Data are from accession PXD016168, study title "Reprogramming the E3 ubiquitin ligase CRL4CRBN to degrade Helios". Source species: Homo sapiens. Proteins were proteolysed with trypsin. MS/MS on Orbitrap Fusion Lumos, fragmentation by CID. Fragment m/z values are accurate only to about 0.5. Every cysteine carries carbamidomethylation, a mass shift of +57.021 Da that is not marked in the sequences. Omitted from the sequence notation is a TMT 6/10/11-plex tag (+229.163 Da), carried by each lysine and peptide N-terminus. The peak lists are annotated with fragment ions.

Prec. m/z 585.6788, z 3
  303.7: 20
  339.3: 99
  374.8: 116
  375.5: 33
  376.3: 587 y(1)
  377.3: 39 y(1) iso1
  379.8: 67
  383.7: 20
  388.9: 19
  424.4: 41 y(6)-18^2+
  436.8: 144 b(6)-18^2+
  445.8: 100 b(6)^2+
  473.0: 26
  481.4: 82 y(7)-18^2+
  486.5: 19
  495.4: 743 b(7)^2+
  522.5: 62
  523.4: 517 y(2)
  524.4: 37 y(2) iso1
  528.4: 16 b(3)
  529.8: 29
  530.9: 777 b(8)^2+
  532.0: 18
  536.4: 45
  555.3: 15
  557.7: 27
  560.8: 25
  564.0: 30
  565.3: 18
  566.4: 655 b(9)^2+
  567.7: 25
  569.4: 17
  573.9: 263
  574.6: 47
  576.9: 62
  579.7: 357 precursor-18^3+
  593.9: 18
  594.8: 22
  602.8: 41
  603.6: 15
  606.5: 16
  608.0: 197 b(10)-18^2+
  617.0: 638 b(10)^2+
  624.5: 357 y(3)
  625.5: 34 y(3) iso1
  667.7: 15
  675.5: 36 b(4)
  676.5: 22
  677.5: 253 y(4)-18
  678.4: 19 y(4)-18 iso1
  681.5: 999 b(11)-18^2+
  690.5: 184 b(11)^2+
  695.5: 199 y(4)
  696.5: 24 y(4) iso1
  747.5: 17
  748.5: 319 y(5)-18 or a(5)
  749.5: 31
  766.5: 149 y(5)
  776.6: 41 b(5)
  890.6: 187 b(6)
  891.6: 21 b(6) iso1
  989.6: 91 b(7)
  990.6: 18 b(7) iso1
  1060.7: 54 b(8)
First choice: IANFTNVAATFK 99%
Modifications: only the fixed ones | Formula: C76[13C]8H133N17[15N]2O21 | Bond coverage: 9 of 11 | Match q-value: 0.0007 | From protein: ATP-citrate synthase (ACLY, P53396) | Protein positions: 344-355 | Neutral mass: 1754.015 Da | Specificity: one end was not made by the enzyme | Order taken from the database: I1-N3